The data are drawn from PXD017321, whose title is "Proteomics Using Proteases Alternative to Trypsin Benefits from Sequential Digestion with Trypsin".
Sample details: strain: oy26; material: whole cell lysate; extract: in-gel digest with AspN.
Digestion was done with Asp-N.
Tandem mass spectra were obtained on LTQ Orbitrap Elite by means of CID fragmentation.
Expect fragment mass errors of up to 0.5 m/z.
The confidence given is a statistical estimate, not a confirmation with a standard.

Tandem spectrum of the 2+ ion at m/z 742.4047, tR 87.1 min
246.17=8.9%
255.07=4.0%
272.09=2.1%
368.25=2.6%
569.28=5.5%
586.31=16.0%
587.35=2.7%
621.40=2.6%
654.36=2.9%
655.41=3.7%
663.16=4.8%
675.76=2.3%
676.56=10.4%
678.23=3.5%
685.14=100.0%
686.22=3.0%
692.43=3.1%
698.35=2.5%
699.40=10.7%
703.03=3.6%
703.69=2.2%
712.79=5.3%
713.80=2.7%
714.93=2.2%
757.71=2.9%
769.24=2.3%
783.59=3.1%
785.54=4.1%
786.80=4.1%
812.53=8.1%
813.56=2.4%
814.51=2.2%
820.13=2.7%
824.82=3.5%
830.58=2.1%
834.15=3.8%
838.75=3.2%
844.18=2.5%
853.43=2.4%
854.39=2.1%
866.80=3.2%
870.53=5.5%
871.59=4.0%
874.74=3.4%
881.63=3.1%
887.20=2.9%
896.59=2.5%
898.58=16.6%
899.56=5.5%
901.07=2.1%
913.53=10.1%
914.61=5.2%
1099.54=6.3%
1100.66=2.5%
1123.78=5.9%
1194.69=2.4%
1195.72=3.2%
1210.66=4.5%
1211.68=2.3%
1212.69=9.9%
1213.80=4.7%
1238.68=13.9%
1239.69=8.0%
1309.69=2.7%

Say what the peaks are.
- 685.14: y11^2+
- 898.58: b7
- 586.31: y5
- 1238.68: b10
- 699.40: y6
- 913.53: y8
- 1212.69: y10
- 246.17: y2
- 812.53: y7
- 1239.69: b10 iso1
- 1099.54: y9
- 870.53: a7
- 899.56: b7 iso1
- 569.28: y5-17
- 914.61: y8 iso1
- 1213.80: y10 iso1
- 1210.66: a10
- 785.54: b6
- 255.07: b2-17
- 1195.72: y10-17
- 654.36: b5-18
- 1309.69: b11
- 587.35: y5 iso1
- 368.25: b3-17
- 896.59: y8-17
- 1100.66: y9 iso1
- 1194.69: y10-18
- 813.56: y7 iso1
- 272.09: b2

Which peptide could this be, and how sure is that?
- DRLWTLLPNEAR | 99%

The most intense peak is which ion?
The peak at m/z 685.14 comes from y11^2+, that is, the last 11 residues (RLWTLLPNEAR), charge 2+.

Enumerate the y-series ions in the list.
y2, y5, y6, y7, y8, y9, y10 and y11.

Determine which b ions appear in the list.
b2, b6, b7, b10 and b11.